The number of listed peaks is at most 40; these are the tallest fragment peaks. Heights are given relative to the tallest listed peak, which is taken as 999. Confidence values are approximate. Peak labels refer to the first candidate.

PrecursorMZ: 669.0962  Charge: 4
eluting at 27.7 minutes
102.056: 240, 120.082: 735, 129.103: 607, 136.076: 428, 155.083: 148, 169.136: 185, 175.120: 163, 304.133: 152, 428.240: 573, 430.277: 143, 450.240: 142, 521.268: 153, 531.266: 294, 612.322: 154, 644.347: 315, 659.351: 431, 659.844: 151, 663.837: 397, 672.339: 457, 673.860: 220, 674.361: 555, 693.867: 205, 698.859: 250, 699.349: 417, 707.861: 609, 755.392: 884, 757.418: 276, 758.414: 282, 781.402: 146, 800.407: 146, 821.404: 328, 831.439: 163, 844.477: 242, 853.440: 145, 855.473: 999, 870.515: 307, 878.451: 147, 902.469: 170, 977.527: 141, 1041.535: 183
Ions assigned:
* 102.056 = E immonium
* 120.082 = F immonium
* 175.120 = y1
* 428.240 = y8^2
* 430.277 = y4
* 521.268 = y10^2
* 659.351 = y6
* 663.837 = b13-NH3^2
* 672.339 = b13^2
* 698.859 = b14-H2O^2
* 699.349 = b14-NH3^2
* 707.861 = b14^2
* 758.414 = y7
* 781.402 = b15^2
* 855.473 = y8
* 1041.535 = y10
Likeliest peptide: QGATHLHVVDLDGAFAGEPVNDAAIR
Conf.: 90%
Chemical formula: C116H181N35O38 | Calculated monoisotopic mass: 2672.3307 Da | Share of listed intensity explained: 49% | Neutral mass: 2672.356 Da

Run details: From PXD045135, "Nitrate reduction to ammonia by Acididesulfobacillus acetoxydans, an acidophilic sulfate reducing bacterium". The sample was prepared from Acididesulfobacillus acetoxydans. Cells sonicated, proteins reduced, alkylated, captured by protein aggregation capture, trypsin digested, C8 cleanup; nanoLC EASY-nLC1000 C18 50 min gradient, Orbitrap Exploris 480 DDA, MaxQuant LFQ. Experimental condition: strain: DSM 29876; material: cells; medium: anoxic basal medium with glycerol and yeast extract; time: mid-exponential phase; treatment: sulfate as electron acceptor (20 mM sulfate). Digested with trypsin. The fragmentation method was HCD, and the measurements were made on Orbitrap Exploris 480.